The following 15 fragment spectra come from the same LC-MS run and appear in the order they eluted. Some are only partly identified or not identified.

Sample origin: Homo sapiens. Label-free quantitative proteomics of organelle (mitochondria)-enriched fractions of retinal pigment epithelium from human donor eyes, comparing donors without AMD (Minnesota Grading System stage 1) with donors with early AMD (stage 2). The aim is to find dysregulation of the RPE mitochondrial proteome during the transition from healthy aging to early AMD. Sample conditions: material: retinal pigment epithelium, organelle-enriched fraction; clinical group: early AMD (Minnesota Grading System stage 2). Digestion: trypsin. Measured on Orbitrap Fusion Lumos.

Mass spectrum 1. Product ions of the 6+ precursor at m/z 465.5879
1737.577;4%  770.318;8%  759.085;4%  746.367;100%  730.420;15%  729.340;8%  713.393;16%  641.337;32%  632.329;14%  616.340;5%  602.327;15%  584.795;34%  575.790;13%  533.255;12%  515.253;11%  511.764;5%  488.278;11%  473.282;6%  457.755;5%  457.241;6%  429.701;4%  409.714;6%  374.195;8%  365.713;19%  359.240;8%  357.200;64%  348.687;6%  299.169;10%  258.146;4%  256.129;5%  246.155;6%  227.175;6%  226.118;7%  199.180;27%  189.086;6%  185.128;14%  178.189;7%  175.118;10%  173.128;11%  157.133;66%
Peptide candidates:
1. QVSSLSSGVIQEALATNMKLKQDIAR selected as M+1 (prob. 0.45)
2. QVSSLSSGVIQEALATN(deam)MKLKQDIAR (prob. 0.10)
Either deamidation, or the instrument picked a heavier isotope.
Annotation, assuming the first: 175.12: y1, 246.16: y2, 359.24: y3, 602.33: y5, 730.42: y6, 365.71: y6^2+, 746.37: b8, 457.24: y4-NH3, 713.39: y6-NH3, 357.20: y6-NH3^2+, 729.34: b8-NH3, 157.13: int AL-CO, 185.13: int AL

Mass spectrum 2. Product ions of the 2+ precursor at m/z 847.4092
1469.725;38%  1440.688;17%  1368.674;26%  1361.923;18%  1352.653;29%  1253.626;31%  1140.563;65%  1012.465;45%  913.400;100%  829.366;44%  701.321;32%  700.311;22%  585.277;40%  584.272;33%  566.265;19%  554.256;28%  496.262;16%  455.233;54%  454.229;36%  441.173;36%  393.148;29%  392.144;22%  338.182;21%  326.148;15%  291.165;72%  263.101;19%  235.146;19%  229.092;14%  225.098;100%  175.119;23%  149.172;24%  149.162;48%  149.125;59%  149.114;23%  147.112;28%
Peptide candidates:
1. SHTDIKVPDFSEYR (prob. 0.99)
PTMs: none
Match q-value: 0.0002
Specificity: one end was not made by the enzyme
Annotation: 175.12: y1, 338.18: y2, 701.32: y5, 913.40: y7, 1012.47: y8, 1368.67: y11, 1469.73: y12, 225.10: b2, 326.15: b3, 441.17: b4, 554.26: b5, 1140.56: b10, 263.10: int DF

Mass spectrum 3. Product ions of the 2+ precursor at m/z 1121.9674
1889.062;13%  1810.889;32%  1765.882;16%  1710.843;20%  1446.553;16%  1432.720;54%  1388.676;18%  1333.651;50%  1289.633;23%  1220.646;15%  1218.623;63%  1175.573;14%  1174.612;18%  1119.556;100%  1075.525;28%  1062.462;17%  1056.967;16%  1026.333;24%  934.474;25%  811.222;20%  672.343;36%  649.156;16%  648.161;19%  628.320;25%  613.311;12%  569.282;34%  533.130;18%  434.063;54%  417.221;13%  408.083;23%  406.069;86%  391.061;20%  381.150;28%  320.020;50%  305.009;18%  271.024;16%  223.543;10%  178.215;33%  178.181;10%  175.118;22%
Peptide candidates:
1. NEHVDYVDVGGAYVGPTQNR plus an iron(III) ion in place of three protons (+52.911 Da), site not determined (prob. 0.90)
Protein: Amine oxidase [flavin-containing] A (MAOA, P21397)
Annotation: 175.12: y1, 417.22: y3, 672.34: y6, 934.47: y8, 1119.56: y11, 1218.62: y12, 1333.65: y13, 1432.72: y14, 434.06: b3, 533.13: b4, 648.16: b5, 811.22: b6, 406.07: a3, 320.02: int E(fe)H

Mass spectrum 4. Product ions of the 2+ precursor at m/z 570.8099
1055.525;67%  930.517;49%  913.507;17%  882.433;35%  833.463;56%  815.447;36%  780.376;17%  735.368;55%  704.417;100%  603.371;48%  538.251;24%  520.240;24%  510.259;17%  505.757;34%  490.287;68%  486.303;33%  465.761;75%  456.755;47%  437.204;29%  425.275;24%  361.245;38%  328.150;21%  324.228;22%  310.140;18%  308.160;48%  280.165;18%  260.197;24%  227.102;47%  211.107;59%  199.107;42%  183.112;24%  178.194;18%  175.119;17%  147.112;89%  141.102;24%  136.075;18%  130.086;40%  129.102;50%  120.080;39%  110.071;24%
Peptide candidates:
1. IN(-nh3)PETLETIK (prob. 0.75)
Annotation: 147.11: y1, 260.20: y2, 361.25: y3, 490.29: y4, 603.37: y5, 704.42: y6, 833.46: y7, 930.52: y8, 465.76: y8^2+, 211.11: b2, 308.16: b3, 437.20: b4, 538.25: b5, 780.38: b7, 129.10: y1-H2O, 130.09: y1-NH3, 815.45: y7-H2O, 456.76: y8-H2O^2+, 505.76: y9-NH3^2+, 520.24: b5-H2O, 183.11: a2, 280.17: a3, 510.26: a5, 199.11: int PE-CO, 227.10: int PE, 310.14: int PET-H2O, 328.15: int PET

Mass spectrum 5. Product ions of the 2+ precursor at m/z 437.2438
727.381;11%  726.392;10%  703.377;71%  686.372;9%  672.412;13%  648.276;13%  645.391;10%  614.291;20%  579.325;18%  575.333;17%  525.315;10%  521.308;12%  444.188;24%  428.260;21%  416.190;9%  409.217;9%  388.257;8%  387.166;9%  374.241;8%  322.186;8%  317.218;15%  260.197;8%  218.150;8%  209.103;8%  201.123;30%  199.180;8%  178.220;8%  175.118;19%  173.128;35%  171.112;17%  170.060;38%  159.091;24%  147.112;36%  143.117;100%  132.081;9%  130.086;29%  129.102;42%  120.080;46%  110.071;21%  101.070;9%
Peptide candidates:
1. GLE(-h2o)AFGGLK (prob. 0.90)
PTMs: dehydration on E3
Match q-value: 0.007
Protein: Hydroxymethylglutaryl-CoA synthase, mitochondrial (HMGCS2, P54868)
Annotation: 147.11: y1, 260.20: y2, 317.22: y3, 374.24: y4, 521.31: y5, 703.38: y7, 171.11: b2, 614.29: b7, 727.38: b8, 129.10: y1-H2O, 130.09: y1-NH3, 143.12: a2, 387.17: int E(-h2o)AFG, 120.08: imm(F)

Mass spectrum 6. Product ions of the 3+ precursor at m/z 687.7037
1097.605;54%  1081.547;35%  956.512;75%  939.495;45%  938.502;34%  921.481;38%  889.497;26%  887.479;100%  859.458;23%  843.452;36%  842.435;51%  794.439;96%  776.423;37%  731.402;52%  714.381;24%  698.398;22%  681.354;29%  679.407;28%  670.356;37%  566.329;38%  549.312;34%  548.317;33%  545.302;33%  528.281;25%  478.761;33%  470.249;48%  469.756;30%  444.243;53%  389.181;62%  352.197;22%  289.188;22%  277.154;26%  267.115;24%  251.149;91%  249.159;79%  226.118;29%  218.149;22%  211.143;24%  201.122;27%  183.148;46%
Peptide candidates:
1. LHTTLLD(-h2o)ITDPQSVQQAAK (prob. 0.40)
2. LHTTLLDIT(-h2o)DPQSVQQAAK (prob. 0.25)
3. LHTTLLDITD(-h2o)PQSVQQAAK (prob. 0.20)
Same sequence; the site is what is uncertain.
Protein: Retinol dehydrogenase 5 (RDH5, Q92781)
Annotation, assuming the first: 218.15: y2, 289.19: y3, 545.30: y5, 731.40: y7, 859.46: y8, 956.51: y9, 478.76: y9^2+, 251.15: b2, 352.20: b3, 566.33: b5, 679.41: b6, 776.42: b7, 201.12: y2-NH3, 528.28: y5-NH3, 714.38: y7-NH3, 842.44: y8-NH3, 938.50: y9-H2O, 939.50: y9-NH3, 469.76: y9-H2O^2+, 470.25: y9-NH3^2+, 548.32: b5-H2O, 226.12: int PQ

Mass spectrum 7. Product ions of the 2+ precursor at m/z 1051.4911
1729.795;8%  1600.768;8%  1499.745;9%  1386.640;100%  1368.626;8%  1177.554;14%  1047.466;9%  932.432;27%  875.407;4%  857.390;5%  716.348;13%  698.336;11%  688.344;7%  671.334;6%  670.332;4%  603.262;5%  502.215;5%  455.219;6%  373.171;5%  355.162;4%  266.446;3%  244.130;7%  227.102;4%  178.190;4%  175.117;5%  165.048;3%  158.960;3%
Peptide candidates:
1. DKEETLPLEDGWWGP(ox)GTR (prob. 0.40)
2. DKEETLPLEDGWW(ox)GPGTR (prob. 0.15)
3. DKEETLPLEDGW(ox)WGPGTR (prob. 0.15)
Same sequence; the site is what is uncertain.
Annotation, assuming the first: 175.12: y1, 875.41: y7, 932.43: y8, 1047.47: y9, 1386.64: y12, 1499.75: y13, 1600.77: y14, 1729.80: y15, 244.13: b2, 373.17: b3, 502.22: b4, 603.26: b5, 716.35: b6, 671.33: y6-H2O, 857.39: y7-H2O, 1368.63: y12-H2O, 227.10: b2-NH3, 355.16: b3-H2O, 698.34: b6-H2O, 688.34: a6

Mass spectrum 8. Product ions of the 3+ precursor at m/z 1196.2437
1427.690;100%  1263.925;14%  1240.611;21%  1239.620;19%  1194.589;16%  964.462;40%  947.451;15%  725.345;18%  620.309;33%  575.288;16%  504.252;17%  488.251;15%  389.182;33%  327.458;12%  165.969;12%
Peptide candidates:
1. LFPNSTMVGTGMAPEGISQNEVVYSLMAELGWR selected as M+2 (prob. 0.25)
Annotation: 488.25: y8^2+, 1240.61: y22^2+, 947.45: b9

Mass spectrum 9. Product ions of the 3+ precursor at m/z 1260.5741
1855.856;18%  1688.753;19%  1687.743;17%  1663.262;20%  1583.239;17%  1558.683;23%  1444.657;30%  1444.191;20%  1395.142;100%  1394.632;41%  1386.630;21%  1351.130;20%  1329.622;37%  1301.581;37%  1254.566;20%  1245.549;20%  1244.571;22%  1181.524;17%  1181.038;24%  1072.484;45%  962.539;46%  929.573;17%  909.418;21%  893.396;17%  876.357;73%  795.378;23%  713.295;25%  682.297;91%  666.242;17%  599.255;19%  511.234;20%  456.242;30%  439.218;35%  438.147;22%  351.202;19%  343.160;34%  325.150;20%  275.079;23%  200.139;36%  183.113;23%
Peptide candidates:
1. QVDLC(cam)NYVSVNGATAHP(ox)HIENDGTVYNIGNC(cam)FGK (prob. 0.30)
2. QVDLC(cam)NYVSVNGATAH(ox)PHIENDGTVYNIGNC(cam)FGK (prob. 0.20)
3. QVDLC(cam)NYVSVNGATAHPH(ox)IENDGTVYNIGNC(cam)FGK (prob. 0.20)
Same sequence; the site is what is uncertain.
Annotation, assuming the first: 351.20: y3, 511.23: y4, 682.30: y6, 795.38: y7, 909.42: y8, 1072.48: y9, 1329.62: y12, 1444.66: y13, 1558.68: y14, 1687.74: y15, 1244.57: y23^2+, 1301.58: y24^2+, 1351.13: y25^2+, 1394.63: y26^2+, 1444.19: y27^2+, 343.16: b3, 456.24: b4, 893.40: b7, 1254.57: b23^2+, 325.15: b3-H2O, 439.22: b4-NH3, 599.26: b5-NH3, 713.30: b6-NH3, 876.36: b7-NH3, 1245.55: b23-H2O^2+, 200.14: a2, 275.08: int C(cam)N, 438.15: int C(cam)NY, 1395.14: y26^2+ isotope, 1688.75: y15 isotope

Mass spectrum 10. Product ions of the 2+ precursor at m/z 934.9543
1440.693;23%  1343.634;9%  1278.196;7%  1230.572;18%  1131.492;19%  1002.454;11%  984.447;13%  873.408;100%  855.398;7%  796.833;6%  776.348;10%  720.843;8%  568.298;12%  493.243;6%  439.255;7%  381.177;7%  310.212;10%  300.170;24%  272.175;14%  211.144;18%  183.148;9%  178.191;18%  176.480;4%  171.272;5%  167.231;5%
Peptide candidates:
1. LWEPLVEEPPADQW(diox)K (prob. 0.85)
PTMs: dioxidation on W14
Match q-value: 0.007
Protein: NADH dehydrogenase [ubiquinone] 1 alpha subcomplex subunit 5 (NDUFA5, Q16718)
Annotation: 493.24: y3, 776.35: y6, 873.41: y7, 1002.45: y8, 1131.49: y9, 1230.57: y10, 1343.63: y11, 1440.69: y12, 720.84: y12^2+, 300.17: b2, 855.40: y7-H2O, 984.45: y8-H2O, 272.18: a2, 183.15: int PL-CO, 211.14: int PL, 310.21: int PLV, 381.18: int PPAD, 439.26: int EPLV, 568.30: int PLVEE

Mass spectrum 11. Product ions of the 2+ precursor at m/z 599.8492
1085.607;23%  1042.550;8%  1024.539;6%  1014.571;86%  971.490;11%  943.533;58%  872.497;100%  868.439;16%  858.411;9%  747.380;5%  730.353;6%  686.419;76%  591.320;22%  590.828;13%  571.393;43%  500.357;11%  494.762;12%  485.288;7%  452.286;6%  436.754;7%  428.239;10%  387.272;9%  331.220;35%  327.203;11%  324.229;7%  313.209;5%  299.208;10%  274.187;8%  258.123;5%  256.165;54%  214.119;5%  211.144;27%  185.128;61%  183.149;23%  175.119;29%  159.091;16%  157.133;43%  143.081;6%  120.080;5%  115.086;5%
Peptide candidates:
1. LAAAWDALIVR (prob. 0.99)
PTMs: none
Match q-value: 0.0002
Protein: ADP-dependent glucokinase (ADPGK, Q9BRR6)
Annotation: 175.12: y1, 274.19: y2, 387.27: y3, 500.36: y4, 571.39: y5, 686.42: y6, 872.50: y7, 436.75: y7^2+, 943.53: y8, 1014.57: y9, 1085.61: y10, 185.13: b2, 256.17: b3, 327.20: b4, 428.24: y7-NH3^2+, 157.13: a2, 299.21: a4, 115.09: int AA-CO, 143.08: int AA, 214.12: int AAA, 258.12: int AW, 159.09: imm(W)

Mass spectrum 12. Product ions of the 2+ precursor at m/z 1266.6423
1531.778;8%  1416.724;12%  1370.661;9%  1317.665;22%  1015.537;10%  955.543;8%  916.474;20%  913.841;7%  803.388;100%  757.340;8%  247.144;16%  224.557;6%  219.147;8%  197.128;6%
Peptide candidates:
1. FVLPVESTQDVSSQVIPESSEVR (prob. 0.90)
PTMs: none
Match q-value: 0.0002
Protein: Beta/gamma crystallin domain-containing protein 1 (CRYBG1, Q9Y4K1)
Specificity: one end was not made by the enzyme
Annotation: 803.39: y7, 916.47: y8, 1015.54: y9, 1317.67: y12, 1416.72: y13, 1531.78: y14, 247.14: b2, 219.15: a2, 197.13: int PV

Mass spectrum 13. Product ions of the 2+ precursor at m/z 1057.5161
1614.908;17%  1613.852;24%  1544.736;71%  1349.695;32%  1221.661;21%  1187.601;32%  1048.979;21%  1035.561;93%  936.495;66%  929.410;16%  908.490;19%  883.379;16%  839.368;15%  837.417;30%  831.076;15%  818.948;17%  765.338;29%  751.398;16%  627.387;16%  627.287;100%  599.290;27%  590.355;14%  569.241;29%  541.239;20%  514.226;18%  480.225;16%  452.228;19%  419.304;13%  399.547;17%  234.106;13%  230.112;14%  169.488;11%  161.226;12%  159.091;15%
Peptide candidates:
1. LNDHFPLVVWQTGSGTQTN (prob. 0.90)
PTMs: none
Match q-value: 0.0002
Protein: Fumarate hydratase, mitochondrial (FH, P07954)
Specificity: one end was not made by the enzyme
Annotation: 234.11: y2, 765.34: y8, 480.23: b4, 627.29: b5, 837.42: b7, 936.50: b8, 1035.56: b9, 1221.66: b10, 1349.70: b11, 452.23: a4, 599.29: a5, 230.11: int QT, 159.09: imm(W)

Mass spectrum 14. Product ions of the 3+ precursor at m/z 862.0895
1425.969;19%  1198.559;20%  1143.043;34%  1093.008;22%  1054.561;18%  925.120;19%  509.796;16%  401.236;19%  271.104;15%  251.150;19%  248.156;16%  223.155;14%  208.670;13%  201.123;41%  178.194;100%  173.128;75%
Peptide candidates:
1. SIVTGLYEESHGIVANSMYDAVTK (prob. 0.60)
Annotation: 248.16: y2, 1198.56: y11, 1143.04: y21^2+, 201.12: b2, 401.24: b4, 173.13: a2

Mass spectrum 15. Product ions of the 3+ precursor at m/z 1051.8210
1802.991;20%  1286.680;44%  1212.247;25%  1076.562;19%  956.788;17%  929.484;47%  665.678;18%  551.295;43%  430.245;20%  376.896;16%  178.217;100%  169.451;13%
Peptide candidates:
1. VHTNVPQSMFSYDC(cam)SNPLFGQTVNPWK (prob. 0.60)
Annotation: 430.25: y3, 929.48: y8, 1076.56: y9, 1286.68: y11, 551.30: b5